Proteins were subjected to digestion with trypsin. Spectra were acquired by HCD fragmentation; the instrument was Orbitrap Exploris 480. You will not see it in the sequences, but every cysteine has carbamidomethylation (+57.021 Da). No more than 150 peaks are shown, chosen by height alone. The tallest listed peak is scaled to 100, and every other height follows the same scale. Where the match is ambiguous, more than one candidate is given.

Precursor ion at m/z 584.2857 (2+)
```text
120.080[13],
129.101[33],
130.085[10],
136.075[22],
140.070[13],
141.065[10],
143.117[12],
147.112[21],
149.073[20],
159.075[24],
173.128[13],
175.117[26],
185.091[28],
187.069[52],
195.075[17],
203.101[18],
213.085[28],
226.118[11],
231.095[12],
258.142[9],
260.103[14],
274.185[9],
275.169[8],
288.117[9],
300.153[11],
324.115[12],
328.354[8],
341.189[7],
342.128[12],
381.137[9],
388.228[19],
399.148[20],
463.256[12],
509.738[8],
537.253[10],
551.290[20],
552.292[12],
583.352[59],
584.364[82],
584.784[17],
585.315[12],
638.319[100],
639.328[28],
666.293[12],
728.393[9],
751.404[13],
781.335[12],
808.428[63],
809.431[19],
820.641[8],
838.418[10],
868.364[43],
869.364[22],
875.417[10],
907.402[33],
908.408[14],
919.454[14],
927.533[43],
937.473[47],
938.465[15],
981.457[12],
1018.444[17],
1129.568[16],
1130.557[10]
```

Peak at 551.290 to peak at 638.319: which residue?
The separation is 87.029, consistent with serine (S) at residue mass 87.032.

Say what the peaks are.
175.117,y1+
274.185,y2+
388.228,y3+
551.290,y4+
638.319,y5+
751.404,y6+
808.428,y7+
937.473,y8+
231.095,b2+
919.454,y8-H2O+
213.085,b2-H2O+
342.128,b3-H2O+
399.148,b4-H2O+
203.101,a2+
258.142,GLS internal
288.117,TEG internal
300.153,EGL internal
136.075,imm Y
552.292,y4+ isotope
639.328,y5+ isotope
809.431,y7+ isotope

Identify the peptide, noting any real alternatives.
ETEGLSYNVR (0.99)